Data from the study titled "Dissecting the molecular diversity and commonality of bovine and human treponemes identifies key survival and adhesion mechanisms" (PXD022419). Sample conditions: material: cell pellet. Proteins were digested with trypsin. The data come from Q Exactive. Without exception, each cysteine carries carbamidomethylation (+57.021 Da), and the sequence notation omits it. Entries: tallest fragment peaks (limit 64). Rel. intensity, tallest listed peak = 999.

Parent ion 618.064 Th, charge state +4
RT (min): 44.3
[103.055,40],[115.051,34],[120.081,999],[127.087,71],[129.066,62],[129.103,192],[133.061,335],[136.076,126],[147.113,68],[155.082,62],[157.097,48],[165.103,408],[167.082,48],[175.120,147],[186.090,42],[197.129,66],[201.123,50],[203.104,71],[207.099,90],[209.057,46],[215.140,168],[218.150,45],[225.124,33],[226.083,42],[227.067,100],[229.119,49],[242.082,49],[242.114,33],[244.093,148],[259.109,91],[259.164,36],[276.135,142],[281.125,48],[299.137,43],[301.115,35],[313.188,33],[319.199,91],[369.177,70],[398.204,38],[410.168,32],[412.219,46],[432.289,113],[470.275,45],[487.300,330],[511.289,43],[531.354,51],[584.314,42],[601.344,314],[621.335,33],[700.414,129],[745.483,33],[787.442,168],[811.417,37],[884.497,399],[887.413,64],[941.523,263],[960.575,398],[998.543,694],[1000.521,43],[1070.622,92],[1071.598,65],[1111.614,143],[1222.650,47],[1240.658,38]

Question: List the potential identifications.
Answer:
#1 DQGPMLKDNMVEIGGPSVNPSKR [0.99]

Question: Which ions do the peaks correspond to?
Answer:
175.120: y1
487.300: y4
601.344: y5
700.414: y6
787.442: y7
884.497: y8
941.523: y9
998.543: y10
1111.614: y11
1240.658: y12
244.093: b2
301.115: b3
470.275: y4-NH3
584.314: y5-NH3
1222.650: y12-H2O
226.083: b2-H2O
227.067: b2-NH3
242.114: int(GPS)
281.125: int(NPS-H2O)
299.137: int(NPS)
313.188: int(PSK)
398.204: int(PSVN)
Further peaks fit a co-eluting peptide: FQGGTTLVLTAK (2+), giving y1 147.113, y2 218.150, b2 276.135, y3 319.199, y5 531.354, y7 745.483, y10 960.575